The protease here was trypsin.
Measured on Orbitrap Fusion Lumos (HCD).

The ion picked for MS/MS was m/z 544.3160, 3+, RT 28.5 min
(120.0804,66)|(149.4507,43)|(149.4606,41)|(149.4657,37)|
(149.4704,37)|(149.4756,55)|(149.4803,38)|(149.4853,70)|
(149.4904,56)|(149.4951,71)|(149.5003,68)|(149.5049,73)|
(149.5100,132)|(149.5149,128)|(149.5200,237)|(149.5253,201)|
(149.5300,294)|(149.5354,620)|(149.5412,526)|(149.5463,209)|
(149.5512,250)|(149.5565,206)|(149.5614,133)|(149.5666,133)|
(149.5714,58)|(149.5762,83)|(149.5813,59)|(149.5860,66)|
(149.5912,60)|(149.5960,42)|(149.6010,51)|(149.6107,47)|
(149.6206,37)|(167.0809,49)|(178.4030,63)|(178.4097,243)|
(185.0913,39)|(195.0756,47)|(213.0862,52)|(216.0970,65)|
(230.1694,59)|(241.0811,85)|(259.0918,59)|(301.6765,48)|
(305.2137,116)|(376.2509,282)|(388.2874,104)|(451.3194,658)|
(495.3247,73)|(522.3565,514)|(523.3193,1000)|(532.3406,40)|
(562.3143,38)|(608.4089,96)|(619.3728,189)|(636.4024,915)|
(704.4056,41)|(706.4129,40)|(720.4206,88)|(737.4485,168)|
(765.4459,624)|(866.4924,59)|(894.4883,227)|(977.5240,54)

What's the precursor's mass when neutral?
The value is 1629.926 Da, the product of (m/z − 1.00728) and 3.

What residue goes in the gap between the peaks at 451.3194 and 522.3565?
Gap: 71.0371 | Match: alanine (A) | Residue mass: 71.0371

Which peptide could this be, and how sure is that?
1. [+304.2071]-AFLEETNAK[+304.2071] (confident)

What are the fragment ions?
immonium F: 120.0804
internal TN: 216.0970
internal EE-H2O: 241.0811
internal EE: 259.0918
cleaved tag: 305.2137
b1: 376.2509
y1: 451.3194
a2: 495.3247
y2: 522.3565
b2: 523.3193
a3: 608.4089
y3-NH3: 619.3728
b3: 636.4024
y4-NH3: 720.4206
y4: 737.4485
b4: 765.4459
y5: 866.4924
b5: 894.4883
b6-H2O: 977.5240

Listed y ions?
y1, y2, y4 and y5.

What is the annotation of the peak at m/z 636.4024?
It is b3 at m/z 636.4024: the first 3 residues (AFL), charge 1+.

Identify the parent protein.
Dedicator of cytokinesis protein 10 (DOCK10, Q96BY6), residues 2079 to 2087.

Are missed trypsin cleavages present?
Missed cleavages: none.